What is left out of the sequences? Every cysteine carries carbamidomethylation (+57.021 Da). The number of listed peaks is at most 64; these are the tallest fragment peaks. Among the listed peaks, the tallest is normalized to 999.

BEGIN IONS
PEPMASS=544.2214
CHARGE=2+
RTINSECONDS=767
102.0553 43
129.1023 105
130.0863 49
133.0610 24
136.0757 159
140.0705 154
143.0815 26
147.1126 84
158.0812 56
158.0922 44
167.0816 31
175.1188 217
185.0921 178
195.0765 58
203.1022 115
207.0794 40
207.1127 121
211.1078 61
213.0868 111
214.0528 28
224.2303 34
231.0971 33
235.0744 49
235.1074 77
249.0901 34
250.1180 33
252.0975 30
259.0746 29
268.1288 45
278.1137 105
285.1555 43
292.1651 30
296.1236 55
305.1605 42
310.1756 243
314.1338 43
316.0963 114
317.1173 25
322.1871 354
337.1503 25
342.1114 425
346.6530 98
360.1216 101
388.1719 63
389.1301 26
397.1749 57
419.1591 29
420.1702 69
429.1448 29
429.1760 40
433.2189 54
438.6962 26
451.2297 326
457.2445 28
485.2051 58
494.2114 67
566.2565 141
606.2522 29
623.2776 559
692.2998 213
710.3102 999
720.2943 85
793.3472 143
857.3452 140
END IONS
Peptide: ETM[+15.9949]SGDEFR
Estimated probability: 0.99
Chemical formula: C43H66N12O19S
Calculated mass: 1086.4288 Da
Explained intensity: 59%
Precursor neutral mass: 1086.428 Da
Explained peaks: 102.06 a1+ | 158.09 y1-NH3+ | 175.12 y1+ | 203.10 a2+ | 207.08 internal M[+15.9949]S-CO | 213.09 b2-H2O+ | 231.10 b2+ | 235.07 internal M[+15.9949]S | 249.09 internal TM[+15.9949] | 305.16 y2-NH3+ | 314.13 b3-CH4SO+ | 322.19 y2+ | 346.65 y6-H2O++ | 360.12 b3-H2O+ | 389.13 internal SGDE | 397.17 y7-CH4SO++ | 420.17 y7-H2O++ | 429.18 y7++ | 433.22 y3-H2O+ | 451.23 y3+ | 566.26 y4+ | 606.25 y5-NH3+ | 623.28 y5+ | 692.30 y6-H2O+ | 710.31 y6+ | 793.35 y7-CH4SO+ | 857.35 y7+

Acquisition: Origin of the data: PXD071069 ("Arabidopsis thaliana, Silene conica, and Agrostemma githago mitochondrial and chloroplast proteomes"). Sample details: organism: Arabidopsis thaliana; strain: Col-0; material: purified chloroplasts from rosette leaves; time: about 9 weeks after sowing; medium: potting mix, short day (10 h light); extract: PreOmics iST lysis, S-trap tryptic digest. The peptides result from digestion with trypsin. The measurements used Q Exactive HF as the mass spectrometer and HCD for fragmentation.